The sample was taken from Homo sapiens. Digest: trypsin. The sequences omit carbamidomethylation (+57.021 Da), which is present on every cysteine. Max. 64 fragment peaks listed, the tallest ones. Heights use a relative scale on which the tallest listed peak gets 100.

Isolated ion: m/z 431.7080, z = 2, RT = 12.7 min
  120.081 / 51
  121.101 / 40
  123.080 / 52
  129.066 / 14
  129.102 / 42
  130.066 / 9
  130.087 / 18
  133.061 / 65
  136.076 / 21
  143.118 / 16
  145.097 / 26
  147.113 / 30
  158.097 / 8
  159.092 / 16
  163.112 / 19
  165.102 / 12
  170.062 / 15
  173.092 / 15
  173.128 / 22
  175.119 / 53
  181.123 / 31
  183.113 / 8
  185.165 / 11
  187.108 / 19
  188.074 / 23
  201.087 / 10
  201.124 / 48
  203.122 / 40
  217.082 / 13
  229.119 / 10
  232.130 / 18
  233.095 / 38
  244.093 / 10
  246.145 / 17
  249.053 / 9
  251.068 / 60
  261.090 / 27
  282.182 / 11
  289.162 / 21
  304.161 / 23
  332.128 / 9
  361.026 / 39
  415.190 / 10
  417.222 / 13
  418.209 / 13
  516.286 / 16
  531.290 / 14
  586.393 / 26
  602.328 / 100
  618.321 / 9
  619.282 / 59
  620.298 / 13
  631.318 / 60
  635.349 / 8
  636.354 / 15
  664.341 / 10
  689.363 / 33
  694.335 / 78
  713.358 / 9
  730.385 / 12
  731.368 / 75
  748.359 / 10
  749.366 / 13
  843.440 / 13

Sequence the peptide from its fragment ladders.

The precursor at m/z 431.7080, charge 2+, has a neutral mass of 861.401 Da.

Series: y; read from: C-terminus; start: water plus a proton (19.018):
y1 175.119: +156.101 = R
y2 289.162: +114.043 = N
y3 418.209: +129.047 = E
y4 531.290: +113.081 = L/I
y5 602.328: +71.038 = A
y6 731.368: +129.040 = E
MH+ - last y ion: 131.04 = M

With a proton (1.007) as the starting point, the b ladder from the N-terminus reads:
b2 261.090: +260.083 = perhaps E + M (order unknown)
b3 332.128: +71.038 = A

The matching peptide is MEALENR; 861.401 Da is its calculated mass. These steps cannot tell L from I.

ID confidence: 0.99
Fragment annotation: y5 = 602.328; y6 = 731.368; y1 = 175.119; a2 = 233.095; b2 = 261.090; y2 = 289.162; y4 = 531.290; y3 = 418.209; y6-H2O = 713.358; b3 = 332.128